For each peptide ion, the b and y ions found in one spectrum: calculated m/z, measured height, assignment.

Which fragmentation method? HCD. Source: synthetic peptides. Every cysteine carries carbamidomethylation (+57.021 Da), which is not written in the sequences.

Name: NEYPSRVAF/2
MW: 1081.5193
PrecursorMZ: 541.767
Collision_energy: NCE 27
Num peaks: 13
166.086 8 y1
237.123 2 y2
244.093 43 b2
338.692 9 y6 2+
407.156 27 b3
420.224 9 y7 2+
423.709 1 b7 2+
459.227 1 b8 2+
579.325 4 y5
676.378 100 y6
839.441 40 y7
846.410 2 b7
917.448 3 b8

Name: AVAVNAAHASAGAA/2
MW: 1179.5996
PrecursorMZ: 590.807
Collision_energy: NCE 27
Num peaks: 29
161.092 29 y2
171.113 94 b2
218.114 12 y3
242.150 100 b3
289.151 9 y4
341.218 20 b4
376.183 4 y5
403.219 1 b9 2+
420.702 2 y10 2+
446.735 6 b10 2+
455.261 4 b5
470.236 3 y11 2+
482.254 6 b11 2+
505.754 4 y12 2+
510.765 35 b12 2+
526.298 5 b6
546.283 7 b13 2+
584.279 15 y7
655.316 21 y8
726.353 20 y9
734.394 6 b8
805.432 9 b9
840.396 88 y10
892.464 20 b10
939.464 40 y11
963.501 17 b11
1010.501 77 y12
1020.522 42 b12
1091.559 6 b13

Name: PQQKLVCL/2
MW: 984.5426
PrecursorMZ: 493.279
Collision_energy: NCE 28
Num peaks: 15
132.102 10 y1
226.119 44 b2
292.133 100 y2
347.716 5 b6 2+
354.177 18 b3
391.201 10 y3
427.731 28 b7 2+
444.752 5 y7 2+
482.272 18 b4
595.356 28 b5
632.380 13 y5
694.425 59 b6
760.439 46 y6
854.455 8 b7
888.497 23 y7

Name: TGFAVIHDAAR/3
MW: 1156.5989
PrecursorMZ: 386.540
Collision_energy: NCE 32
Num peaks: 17
159.076 26 b2
175.119 22 y1
246.156 4 y2
285.143 97 y5 2+
306.145 3 b3
317.193 53 y3
341.685 39 y6 2+
377.182 2 b4
391.219 13 y7 2+
426.738 24 y8 2+
432.220 63 y4
500.272 4 y9 2+
528.783 3 y10 2+
569.279 100 y5
682.363 65 y6
781.432 21 y7
852.469 15 y8

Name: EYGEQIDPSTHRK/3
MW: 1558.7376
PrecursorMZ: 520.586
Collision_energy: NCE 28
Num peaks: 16
147.113 2 y1
293.113 4 b2
303.214 2 y2
314.680 2 y5 2+
363.206 100 y6 2+
420.720 34 y7 2+
440.273 3 y3
477.262 45 y8 2+
541.291 53 y9 2+
605.812 10 y10 2+
628.353 5 y5
634.323 88 y11 2+
715.855 5 y12 2+
725.405 36 y6
840.432 9 y7
953.516 2 y8

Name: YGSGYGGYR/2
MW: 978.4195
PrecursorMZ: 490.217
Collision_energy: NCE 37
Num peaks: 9
175.119 57 y1
221.092 40 b2
308.124 6 b3
395.204 9 y3
452.225 64 y4
615.289 24 y5
672.310 36 y6
759.342 55 y7
816.363 100 y8

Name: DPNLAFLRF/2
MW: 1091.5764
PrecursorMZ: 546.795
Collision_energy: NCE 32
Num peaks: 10
166.086 39 y1
213.087 10 b2
322.187 8 y2
327.130 22 b3
435.271 17 y3
440.214 9 b4
582.340 49 y4
653.377 100 y5
766.461 29 y6
880.504 29 y7

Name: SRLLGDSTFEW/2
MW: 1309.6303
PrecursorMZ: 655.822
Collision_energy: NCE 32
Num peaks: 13
205.097 69 y1
244.140 4 b2
334.140 6 y2
357.224 5 b3
470.309 14 b4
481.208 2 y3
527.330 4 b5
553.777 1 b10 2+
642.357 49 b6
729.389 13 b7
830.437 60 b8
977.505 64 b9
1106.548 100 b10